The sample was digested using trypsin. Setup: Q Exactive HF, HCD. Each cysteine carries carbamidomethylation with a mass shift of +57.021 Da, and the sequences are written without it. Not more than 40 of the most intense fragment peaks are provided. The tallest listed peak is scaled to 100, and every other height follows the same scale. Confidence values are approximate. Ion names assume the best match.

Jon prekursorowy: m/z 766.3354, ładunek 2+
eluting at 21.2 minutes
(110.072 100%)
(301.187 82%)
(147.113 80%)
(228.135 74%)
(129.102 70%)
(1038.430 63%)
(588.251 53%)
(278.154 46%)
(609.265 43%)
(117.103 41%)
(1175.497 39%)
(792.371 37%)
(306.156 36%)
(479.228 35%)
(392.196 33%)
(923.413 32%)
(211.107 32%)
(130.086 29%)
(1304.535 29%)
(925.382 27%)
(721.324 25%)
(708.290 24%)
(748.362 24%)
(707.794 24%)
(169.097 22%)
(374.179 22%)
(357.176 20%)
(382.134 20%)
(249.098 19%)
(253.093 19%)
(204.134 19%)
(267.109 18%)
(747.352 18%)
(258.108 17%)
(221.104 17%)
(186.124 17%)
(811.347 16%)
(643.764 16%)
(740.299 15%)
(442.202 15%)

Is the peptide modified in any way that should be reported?
None.

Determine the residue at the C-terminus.
Lysine, i.e. K.

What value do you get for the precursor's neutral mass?
1530.656 Da, where the mass equals 2 times (m/z − 1.00728).

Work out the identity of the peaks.
147.113	y1+ +K
278.154	y2+ +M
392.196	y3+ +N
479.228	y4+ +S
721.324	y6+ +NQ
792.371	y7+ +A
923.413	y8+ +M
1038.430	y9+ +D
1175.497	y10+ +H
588.251	y10++
1304.535	y11+ +E
228.135	b2+ +VQ
357.176	b3+ +E
609.265	b5+ +HD
740.299	b6+ +M
811.347	b7+ +A
925.382	b8+ +N
129.102	y1-H2O+
130.086	y1-NH3+
643.764	y11-H2O++
707.794	y12-H2O++
708.290	y12-NH3++
211.107	b2-NH3+
249.098	EH-H2O internal
253.093	HD internal
258.108	QE internal
267.109	EH internal
382.134	EHD internal
110.072	immonium H

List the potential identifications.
{"VQEHDMANQSNMK": "high"}

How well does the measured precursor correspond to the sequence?
The error is +0.5 ppm relative to the theoretical m/z of 766.3350.